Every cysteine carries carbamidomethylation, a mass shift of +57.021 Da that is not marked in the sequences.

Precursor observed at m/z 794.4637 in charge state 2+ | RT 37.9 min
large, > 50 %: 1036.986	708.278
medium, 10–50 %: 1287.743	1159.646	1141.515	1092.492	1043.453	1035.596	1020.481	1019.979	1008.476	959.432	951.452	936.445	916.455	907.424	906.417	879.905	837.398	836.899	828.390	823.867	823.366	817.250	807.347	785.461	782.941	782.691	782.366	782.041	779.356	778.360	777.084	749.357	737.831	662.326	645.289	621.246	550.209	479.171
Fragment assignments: precursor-H2O++ (785.461), y9 (1035.596), b11 (1159.646), b12 (1287.743)
Putative peptide: PVGTVVHNIELKPGK
Certainty: 55%
Also possible: nothing close
Measured neutral mass: 1586.913 Da

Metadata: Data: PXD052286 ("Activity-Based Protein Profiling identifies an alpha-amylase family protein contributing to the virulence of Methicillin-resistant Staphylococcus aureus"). Organism: Staphylococcus aureus. Sample details: strain: USA300 JE2; material: cells; medium: tryptic soy agar with 100 mM MgCl2; time: 24 h growth; extract: streptavidin enrichment of probe-labelled proteins. Cleavage enzyme: trypsin. Fragment spectra were generated by CID and measured on LTQ Orbitrap.